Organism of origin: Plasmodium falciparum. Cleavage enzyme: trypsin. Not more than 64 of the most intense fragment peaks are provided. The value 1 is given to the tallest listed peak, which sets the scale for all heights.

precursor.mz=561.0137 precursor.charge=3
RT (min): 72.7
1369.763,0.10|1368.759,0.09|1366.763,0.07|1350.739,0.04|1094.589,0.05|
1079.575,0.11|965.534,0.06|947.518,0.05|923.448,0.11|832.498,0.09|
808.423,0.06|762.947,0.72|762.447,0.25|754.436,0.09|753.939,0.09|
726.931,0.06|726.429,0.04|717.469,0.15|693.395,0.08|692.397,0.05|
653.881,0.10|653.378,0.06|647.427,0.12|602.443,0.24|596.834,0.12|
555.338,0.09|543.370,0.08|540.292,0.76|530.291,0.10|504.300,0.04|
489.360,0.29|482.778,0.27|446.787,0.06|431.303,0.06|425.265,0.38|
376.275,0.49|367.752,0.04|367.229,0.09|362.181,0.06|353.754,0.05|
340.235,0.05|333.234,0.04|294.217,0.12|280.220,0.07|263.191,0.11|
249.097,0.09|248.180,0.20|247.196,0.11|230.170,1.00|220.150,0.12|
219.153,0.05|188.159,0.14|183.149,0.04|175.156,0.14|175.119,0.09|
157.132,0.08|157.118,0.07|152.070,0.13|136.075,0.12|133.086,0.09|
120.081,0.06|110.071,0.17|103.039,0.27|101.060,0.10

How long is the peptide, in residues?
It has 8 residues.

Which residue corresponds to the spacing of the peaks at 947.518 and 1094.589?
Between the peaks lies a gap of 147.071, matching phenylalanine (F), for which the residue mass is 147.068.

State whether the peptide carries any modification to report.
Yes, the peptide bears a TMT 6/10/11-plex tag on the N-terminus, a TMT 6/10/11-plex tag on K1 and a TMT 6/10/11-plex tag on K8.

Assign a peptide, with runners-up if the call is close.
(+229.16)-K(+229.16)FDDDILK(+229.16), 99%

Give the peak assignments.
{"376.275": "y1", "489.360": "y2", "602.443": "y3", "717.469": "y4", "832.498": "y5", "947.518": "y6", "1094.589": "y7", "294.217": "b1++", "367.752": "b2++", "425.265": "b3++", "482.778": "b4++", "1079.575": "b5", "540.292": "b5++", "596.834": "b6++", "653.378": "b7++", "555.338": "prec-NH3+++", "120.081": "immonium F", "230.170": "tag ion"}

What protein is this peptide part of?
PH domain-containing protein (PF3D7_1141300, Q8IHV2), residues 757 to 764.

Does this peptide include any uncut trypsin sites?
1 (after K1).